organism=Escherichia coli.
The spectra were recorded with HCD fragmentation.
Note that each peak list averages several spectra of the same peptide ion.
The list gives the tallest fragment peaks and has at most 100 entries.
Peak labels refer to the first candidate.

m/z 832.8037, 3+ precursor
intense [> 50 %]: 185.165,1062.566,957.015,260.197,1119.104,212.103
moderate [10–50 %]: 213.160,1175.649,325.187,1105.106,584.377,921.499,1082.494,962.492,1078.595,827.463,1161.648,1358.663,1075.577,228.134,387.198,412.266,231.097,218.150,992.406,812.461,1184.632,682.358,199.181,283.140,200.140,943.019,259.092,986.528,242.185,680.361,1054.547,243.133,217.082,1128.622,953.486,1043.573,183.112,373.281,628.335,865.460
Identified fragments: [(260.197, "y2 +LK"), (373.281, "y3 +L"), (584.377, "y5 +PN"), (387.198, "b3 +RTE"), (628.335, "b5 +QI"), (812.461, "b7 +LA"), (1358.663, "b12"), (921.499, "b16^2"), (957.015, "b17^2 +A"), (1062.566, "b19^2 +PN"), (1119.104, "b20^2 +L"), (1175.649, "b21^2 +L"), (242.185, "y2-H2O"), (1161.648, "y21-H2O^2"), (200.140, "NL-CO internal"), (212.103, "PN internal"), (228.134, "NL internal"), (231.097, "TE internal"), (283.140, "APN internal"), (325.187, "PNL internal")]
First choice: RTEQILALTGC(cam)DRLTIAPNLLK
Certainty: very likely
Chemical formula: C108H190N32O33S
Source protein: Transaldolase A (talA, P0A867)
Species: Escherichia coli